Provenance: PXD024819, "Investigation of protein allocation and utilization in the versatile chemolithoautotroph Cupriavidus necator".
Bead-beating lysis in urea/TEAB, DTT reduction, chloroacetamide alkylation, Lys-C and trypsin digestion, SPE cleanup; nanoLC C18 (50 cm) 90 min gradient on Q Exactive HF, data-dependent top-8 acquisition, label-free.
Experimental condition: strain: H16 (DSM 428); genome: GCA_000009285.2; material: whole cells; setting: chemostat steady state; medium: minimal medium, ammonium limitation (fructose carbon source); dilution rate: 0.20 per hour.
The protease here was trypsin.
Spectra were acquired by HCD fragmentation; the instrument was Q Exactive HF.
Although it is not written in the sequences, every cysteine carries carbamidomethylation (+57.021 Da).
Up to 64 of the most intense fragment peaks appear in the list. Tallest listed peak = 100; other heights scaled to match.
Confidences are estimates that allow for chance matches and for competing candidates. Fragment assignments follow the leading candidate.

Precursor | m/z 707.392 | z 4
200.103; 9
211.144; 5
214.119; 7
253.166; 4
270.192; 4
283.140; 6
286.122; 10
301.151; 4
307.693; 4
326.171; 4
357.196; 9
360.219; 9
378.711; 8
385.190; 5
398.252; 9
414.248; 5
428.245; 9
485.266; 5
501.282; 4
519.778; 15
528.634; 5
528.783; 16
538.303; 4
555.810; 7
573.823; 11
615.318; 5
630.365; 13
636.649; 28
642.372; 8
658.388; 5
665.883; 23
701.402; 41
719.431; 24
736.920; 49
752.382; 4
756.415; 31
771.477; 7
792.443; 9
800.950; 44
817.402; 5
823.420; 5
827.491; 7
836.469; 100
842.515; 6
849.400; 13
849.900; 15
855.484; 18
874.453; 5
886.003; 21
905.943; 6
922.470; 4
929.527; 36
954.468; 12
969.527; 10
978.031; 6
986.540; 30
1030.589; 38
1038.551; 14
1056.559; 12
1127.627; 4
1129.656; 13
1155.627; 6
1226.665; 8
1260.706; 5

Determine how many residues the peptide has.
27 residues long.

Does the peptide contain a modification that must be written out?
No.

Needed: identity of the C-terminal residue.
R, arginine.

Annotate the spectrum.
719.431  y6
360.219  y6^2
538.303  y10^2
573.823  y11^2 +A
630.365  y12^2 +I
665.883  y13^2 +A
701.402  y14^2 +A
736.920  y15^2 +A
800.950  y16^2 +Q
836.469  y17^2 +A
886.003  y18^2 +V
929.527  y19^2 +S
986.540  y20^2 +N
270.192  b2 +IR
398.252  b3 +Q
642.372  b5 +PF
756.415  b6 +N
378.711  b6^2
855.484  b7 +V
428.245  b7^2
969.527  b8 +N
485.266  b8^2
1056.559  b9 +S
528.783  b9^2
1155.627  b10 +V
1226.665  b11 +A
874.453  y8-NH3
792.443  y16-NH3^2
978.031  y20-NH3^2
253.166  b2-NH3
1038.551  b9-H2O
519.778  b9-H2O^2
827.491  a7
1127.627  a10
200.103  int AQ
214.119  int NV
283.140  int VNS-H2O
301.151  int VNS

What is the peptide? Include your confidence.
{"IRQPFNVNSVAQAAAIAALGDAGFLRR": "99%"}

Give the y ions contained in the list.
y6, y10, y11, y12, y13, y14, y15, y16, y17, y18, y19 and y20.

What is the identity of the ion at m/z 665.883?
The ion y13^2 accounts for m/z 665.883: the last 13 residues (AIAALGDAGFLRR), charge 2+.

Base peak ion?
For m/z 836.469, the assignment is y17^2: the last 17 residues (AQAAAIAALGDAGFLRR), charge 2+.